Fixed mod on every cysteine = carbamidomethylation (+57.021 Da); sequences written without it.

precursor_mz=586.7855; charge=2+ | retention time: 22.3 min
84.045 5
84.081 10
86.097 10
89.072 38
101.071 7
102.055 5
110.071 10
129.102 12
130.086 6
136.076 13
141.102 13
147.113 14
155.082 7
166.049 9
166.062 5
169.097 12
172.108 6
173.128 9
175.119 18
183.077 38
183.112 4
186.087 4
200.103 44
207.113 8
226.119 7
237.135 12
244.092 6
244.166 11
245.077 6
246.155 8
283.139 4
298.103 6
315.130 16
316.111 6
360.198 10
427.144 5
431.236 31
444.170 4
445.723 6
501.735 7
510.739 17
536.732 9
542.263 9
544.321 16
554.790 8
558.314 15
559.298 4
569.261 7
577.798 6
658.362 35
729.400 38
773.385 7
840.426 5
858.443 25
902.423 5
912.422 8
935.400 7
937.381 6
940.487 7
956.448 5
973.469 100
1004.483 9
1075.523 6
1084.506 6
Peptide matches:
1) AQDEANLANAR 99%
Chemical formula: C46H77N17O19; Theoretical neutral mass: 1171.5582 Da; Error: -1.5 ppm; Backbone bonds with an ion: 9 of 10; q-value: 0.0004; Neutral mass: 1171.556 Da; Order taken from the database: A1-Q2
Peaks accounted for: 175.119: y1; 246.155: y2; 360.198: y3; 431.236: y4; 544.321: y5; 658.362: y6; 729.400: y7; 858.443: y8; 973.469: y9; 200.103: b2; 315.130: b3; 444.170: b4; 840.426: y8-H2O; 956.448: y9-NH3; 1084.506: y10-NH3; 542.263: y10-H2O++; 183.077: b2-NH3; 298.103: b3-NH3; 427.144: b4-NH3; 172.108: a2; 186.087: int. AN; 244.092: int. QD; 245.077: int. DE; 84.045: immonium E-H2O; 86.097: immonium L/I; 101.071: immonium Q; 102.055: immonium E

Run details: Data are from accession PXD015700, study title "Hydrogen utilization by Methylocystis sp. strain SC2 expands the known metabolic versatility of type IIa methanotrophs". Species: Methylocystis hydrogenophila. Cell pellets lysed by sonication in 2% sodium deoxycholate with TCEP at 95 °C, alkylated with iodoacetamide, digested with LysC and trypsin, SDC removed with TFA, C18 desalted; label-free LC-MS/MS on Q Exactive. The sample: strain: SC2; material: cells. Digestion of the proteins employed trypsin. MS instrument: Q Exactive.